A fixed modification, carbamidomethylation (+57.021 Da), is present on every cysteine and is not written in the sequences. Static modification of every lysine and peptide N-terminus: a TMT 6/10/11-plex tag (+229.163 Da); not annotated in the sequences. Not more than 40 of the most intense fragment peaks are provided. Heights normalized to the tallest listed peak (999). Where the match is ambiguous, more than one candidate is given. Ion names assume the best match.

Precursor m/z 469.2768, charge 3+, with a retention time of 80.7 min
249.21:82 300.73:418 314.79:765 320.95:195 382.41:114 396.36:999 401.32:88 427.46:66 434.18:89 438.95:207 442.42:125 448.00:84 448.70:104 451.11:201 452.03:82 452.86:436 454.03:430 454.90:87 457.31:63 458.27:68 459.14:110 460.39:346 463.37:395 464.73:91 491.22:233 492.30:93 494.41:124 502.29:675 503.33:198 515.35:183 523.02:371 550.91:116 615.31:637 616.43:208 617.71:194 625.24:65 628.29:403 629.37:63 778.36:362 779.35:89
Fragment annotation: y3 +ILR = 401.32, y4 +T = 502.29, y5 +I = 615.31, y6 +Y = 778.36, y7++ +H = 458.27, b2 +NF = 491.22, b3 +H = 628.29, b3++ = 314.79, b4++ +Y = 396.36, b5++ +I = 452.86, b6-H2O++ = 494.41, b7-H2O++ = 550.91, b2 M+1 = 492.30, b3 M+1 = 629.37, y6 M+1 = 779.35
Assignment: NFHYITILR
Confidence: 99%
Also possible: n/a
Molecular formula: C64[13C]4H105N16[15N]O15
Monoisotopic mass: 1404.8081 Da
Error: +0.4 ppm
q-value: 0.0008
From protein: Heparan-sulfate 6-O-sulfotransferase 2 (Hs6st2, Q80UW0)
Location: 317-325
Neutral mass: 1404.809 Da
Order not shown by the fragments: N1-F2, I7-R9

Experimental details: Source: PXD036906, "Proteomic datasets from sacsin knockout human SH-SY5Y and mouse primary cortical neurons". Derived from Mus musculus. The protease used was trypsin. The technique used to fragment the peptides was CID. Low-resolution MS/MS; allow 0.5 m/z on fragment masses.